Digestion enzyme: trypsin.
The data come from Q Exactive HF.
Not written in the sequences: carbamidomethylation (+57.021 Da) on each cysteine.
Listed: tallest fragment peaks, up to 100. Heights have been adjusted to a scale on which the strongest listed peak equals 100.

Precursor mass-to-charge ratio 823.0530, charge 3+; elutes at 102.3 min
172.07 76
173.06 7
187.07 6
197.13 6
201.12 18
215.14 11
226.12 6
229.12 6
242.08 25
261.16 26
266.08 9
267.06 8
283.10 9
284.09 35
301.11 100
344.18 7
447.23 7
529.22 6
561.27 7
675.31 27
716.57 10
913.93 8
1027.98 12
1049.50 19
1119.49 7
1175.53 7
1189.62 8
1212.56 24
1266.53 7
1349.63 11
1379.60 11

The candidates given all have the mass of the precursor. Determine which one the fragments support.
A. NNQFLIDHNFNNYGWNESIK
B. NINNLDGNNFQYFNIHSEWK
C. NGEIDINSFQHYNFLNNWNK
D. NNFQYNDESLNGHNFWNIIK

The answer is C.

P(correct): 99%
Ion assignments:
y2+: 261.16
y3+: 447.23
y4+: 561.27
y5+: 675.31
y8+: 1049.50
y9+: 1212.56
y10+: 1349.63
b2+: 172.07
b3+: 301.11
b5+: 529.22
b3-H2O+: 283.10
b3-NH3+: 284.09
internal-GE: 187.07
internal-ID-CO: 201.12
internal-ID: 229.12